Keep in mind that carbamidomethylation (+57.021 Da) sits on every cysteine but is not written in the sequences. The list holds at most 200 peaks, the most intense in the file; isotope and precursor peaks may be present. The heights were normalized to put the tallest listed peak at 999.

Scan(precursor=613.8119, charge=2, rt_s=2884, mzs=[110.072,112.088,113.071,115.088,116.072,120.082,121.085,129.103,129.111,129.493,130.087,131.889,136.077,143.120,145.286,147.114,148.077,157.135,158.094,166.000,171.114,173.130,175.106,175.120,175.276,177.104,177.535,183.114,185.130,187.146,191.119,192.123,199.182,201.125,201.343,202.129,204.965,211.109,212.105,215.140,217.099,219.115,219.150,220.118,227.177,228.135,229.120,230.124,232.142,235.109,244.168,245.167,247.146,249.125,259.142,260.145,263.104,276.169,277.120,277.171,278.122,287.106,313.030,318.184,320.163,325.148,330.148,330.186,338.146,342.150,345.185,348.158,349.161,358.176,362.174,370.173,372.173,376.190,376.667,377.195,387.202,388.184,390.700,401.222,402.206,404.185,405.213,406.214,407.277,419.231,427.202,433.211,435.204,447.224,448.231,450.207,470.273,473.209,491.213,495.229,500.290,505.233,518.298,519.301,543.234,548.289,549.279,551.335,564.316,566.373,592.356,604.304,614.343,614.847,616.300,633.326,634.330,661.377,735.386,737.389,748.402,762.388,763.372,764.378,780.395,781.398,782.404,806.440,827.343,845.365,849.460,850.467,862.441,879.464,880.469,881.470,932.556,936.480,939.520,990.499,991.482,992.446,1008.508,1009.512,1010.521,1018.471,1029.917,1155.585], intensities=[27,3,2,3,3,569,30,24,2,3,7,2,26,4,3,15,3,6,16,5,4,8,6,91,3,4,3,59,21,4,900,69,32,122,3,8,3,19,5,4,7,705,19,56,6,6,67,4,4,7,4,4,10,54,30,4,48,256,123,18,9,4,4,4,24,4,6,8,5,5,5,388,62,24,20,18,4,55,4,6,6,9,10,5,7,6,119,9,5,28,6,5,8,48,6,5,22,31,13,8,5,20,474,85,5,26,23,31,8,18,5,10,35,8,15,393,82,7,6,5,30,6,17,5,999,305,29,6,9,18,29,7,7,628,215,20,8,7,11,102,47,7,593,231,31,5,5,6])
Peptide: AFEVFDIETR, very high
Chemical formula: C56H83N13O18
Calculated monoisotopic mass: 1225.5979 Da
Mass error: +9.2 ppm
Order not fixed by the main ion series: none
Identified fragments: immonium R-NH3 (112.088), immonium F (120.082), immonium F 13C (121.085), y1-NH3 (158.094), y1 (175.120), a2 (191.119), a2 13C (192.123), internal-EV-CO (201.125), internal-EV-CO 13C (202.129), internal-EV-H2O (211.109), b2 (219.115), internal-VF-CO (219.150), b2 13C (220.118), internal-EV (229.120), internal-EV 13C (230.124), internal-FD-CO (235.109), internal-VF (247.146), internal-FE-CO (249.125), y2-NH3 (259.142), y2-NH3 13C (260.145), internal-FD (263.104), y2 (276.169), internal-FE (277.120), y2 13C (277.171), internal-FE 13C (278.122), a3 (320.163), b3-H2O (330.148), b3 (348.158), b3 13C (349.161), internal-FEV-H2O (358.176), internal-VFD (362.174), internal-FEV (376.190), internal-FEV 13C (377.195), y3-H2O (387.202), y3-NH3 (388.184), y6++ (390.700), y3 (405.213), y3 13C (406.214), a4 (419.231), b4 (447.224), b4 13C (448.231), y4-H2O (500.290), internal-FDIE (505.233), y4 (518.298), y4 13C (519.301), y5-NH3 (616.300), y5 (633.326), y5 13C (634.330), y6-H2O (762.388), y6-NH3 (763.372), y6-NH3 13C (764.378), y6 (780.395), y6 13C (781.398), y6 13C2 (782.404), y7-NH3 (862.441), y7 (879.464), y7 13C (880.469), y7 13C2 (881.470), y8-H2O (990.499), y8-NH3 (991.482), y8 (1008.508), y8 13C (1009.512), y8 13C2 (1010.521), y9 (1155.585)

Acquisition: The sample is from Homo sapiens. Fragmentation by HCD.